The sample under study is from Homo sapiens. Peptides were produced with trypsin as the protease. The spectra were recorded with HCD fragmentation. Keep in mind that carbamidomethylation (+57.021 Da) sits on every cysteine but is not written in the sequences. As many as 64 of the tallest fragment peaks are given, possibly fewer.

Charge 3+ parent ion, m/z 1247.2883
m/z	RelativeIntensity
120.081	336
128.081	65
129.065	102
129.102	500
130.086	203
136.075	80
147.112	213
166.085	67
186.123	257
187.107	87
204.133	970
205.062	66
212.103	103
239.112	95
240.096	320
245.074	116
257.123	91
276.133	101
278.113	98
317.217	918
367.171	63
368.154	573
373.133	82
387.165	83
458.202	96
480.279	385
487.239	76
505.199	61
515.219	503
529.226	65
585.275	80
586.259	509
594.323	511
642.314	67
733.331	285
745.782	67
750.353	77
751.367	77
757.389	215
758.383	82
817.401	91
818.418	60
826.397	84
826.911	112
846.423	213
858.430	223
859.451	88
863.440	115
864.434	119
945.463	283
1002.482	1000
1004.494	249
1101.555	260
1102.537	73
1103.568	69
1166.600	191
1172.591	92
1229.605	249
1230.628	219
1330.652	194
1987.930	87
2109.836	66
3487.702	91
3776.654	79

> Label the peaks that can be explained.
y1 +K 147.112; y2 +G 204.133; y3 +L 317.217; y4 +Y 480.279; y5 +N 594.323; y6 +Y 757.389; y7 +T 858.430; y8 +S 945.463; y9 +G 1002.482; y10 +V 1101.555; y11 +A 1172.591; y12 +G 1229.605; y13 +T 1330.652; b2 +QQ 257.123; b6 750.353; b7 +L 863.440; b10 +FGV 1166.600; y1-H2O 129.102; y1-NH3 130.086; y2-H2O 186.123; y2-NH3 187.107; b2-H2O 239.112; b2-NH3 240.096; b3-H2O 367.171; b3-NH3 368.154; b4-NH3 515.219; b5-H2O 585.275; b5-NH3 586.259; b6-NH3 733.331; internal GA 129.065; internal M(ox)G 205.062; internal DE 245.074; internal QF 276.133; internal YN 278.113; internal DEQ 373.133; immonium F 120.081; immonium Y 136.075

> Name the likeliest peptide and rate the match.
* QQQFAFLFGVDEQLLSALVM(ox)GATGAVGSTYNYLGK [almost certain, 99%]

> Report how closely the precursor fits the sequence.
m/z (calc) = 1247.2941; error = -4.6 ppm.

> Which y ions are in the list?
y1, y2, y3, y4, y5, y6, y7, y8, y9, y10, y11, y12 and y13.

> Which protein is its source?
N-acetylneuraminate lyase (NPL, Q9BXD5), residues 191 to 225.